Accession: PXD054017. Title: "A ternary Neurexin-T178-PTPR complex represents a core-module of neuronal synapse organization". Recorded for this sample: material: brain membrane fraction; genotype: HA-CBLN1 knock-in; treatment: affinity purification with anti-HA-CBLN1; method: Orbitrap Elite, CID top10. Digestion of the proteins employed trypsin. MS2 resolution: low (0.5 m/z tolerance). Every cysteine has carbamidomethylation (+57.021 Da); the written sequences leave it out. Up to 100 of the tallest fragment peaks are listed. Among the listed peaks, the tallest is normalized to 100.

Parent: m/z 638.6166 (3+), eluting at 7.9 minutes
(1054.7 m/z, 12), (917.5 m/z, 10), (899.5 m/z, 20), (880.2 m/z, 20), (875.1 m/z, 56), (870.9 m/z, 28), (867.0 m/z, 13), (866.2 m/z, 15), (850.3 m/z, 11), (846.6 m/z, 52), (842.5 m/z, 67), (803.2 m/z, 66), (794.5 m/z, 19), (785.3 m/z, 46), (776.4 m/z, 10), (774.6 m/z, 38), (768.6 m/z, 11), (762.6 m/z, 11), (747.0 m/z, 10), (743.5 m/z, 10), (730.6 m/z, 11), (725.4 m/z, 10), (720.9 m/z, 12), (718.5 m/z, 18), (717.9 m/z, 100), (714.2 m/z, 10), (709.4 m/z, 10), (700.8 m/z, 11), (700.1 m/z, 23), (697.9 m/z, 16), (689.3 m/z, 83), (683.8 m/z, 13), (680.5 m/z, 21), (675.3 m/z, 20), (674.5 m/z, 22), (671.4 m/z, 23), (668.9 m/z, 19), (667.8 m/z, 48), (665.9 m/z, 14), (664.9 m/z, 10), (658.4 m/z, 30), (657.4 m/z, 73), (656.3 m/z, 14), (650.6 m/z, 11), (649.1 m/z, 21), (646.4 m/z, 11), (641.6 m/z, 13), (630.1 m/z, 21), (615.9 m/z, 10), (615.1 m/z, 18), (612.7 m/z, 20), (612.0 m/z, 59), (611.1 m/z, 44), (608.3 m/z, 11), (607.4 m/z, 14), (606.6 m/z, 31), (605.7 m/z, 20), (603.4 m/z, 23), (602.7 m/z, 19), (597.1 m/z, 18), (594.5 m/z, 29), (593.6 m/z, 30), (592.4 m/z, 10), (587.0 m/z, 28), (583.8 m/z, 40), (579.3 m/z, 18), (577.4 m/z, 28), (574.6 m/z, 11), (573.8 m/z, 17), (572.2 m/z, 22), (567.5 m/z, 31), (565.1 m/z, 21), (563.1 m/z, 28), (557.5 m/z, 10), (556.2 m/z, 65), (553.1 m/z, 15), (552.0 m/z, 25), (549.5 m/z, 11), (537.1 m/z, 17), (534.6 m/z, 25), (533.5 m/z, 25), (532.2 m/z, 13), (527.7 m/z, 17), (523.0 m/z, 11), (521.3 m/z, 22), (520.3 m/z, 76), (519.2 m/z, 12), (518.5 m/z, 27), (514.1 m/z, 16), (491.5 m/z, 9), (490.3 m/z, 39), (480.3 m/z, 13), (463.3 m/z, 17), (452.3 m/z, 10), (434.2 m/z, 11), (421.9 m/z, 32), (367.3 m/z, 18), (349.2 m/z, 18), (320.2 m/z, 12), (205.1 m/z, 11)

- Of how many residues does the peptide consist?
  20 residues in total.

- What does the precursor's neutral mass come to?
  1912.828 Da, which is the difference m/z − 1.00728 multiplied by 3.

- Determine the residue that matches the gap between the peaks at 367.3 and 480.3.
  The difference is 113.0, which corresponds to leucine or isoleucine (L/I), residue mass 113.1.

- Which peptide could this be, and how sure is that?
  (fo)-HGSGLGHSSSHGQHGSGSGR
Reliability: 85%

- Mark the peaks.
  y15++ = 717.9, y14++ = 689.3, y6 = 520.3, y7 = 657.4, y9 = 842.5, y17++ = 803.2, y19++ = 875.1, y18++ = 846.6, y8 = 785.3, y19+++ = 583.8, y10++ = 490.3, y16++ = 774.6, y9++ = 421.9, y7 13C = 658.4, y12++ = 577.4, y6 13C = 521.3, b7 = 674.5, b4 = 367.3, b4-H2O = 349.2, y5 = 463.3, b11++ or b6 = 537.1, b14++ = 697.9, b7-H2O = 656.3, b5 = 480.3

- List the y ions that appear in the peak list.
  y5, y6, y7, y8, y9, y10, y12, y14, y15, y16, y17, y18 and y19.

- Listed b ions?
  b4, b5, b7 and b14.

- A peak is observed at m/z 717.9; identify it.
  The annotation at m/z 717.9 is y15++, which stands for the last 15 residues (GHSSSHGQHGSGSGR), charge 2+.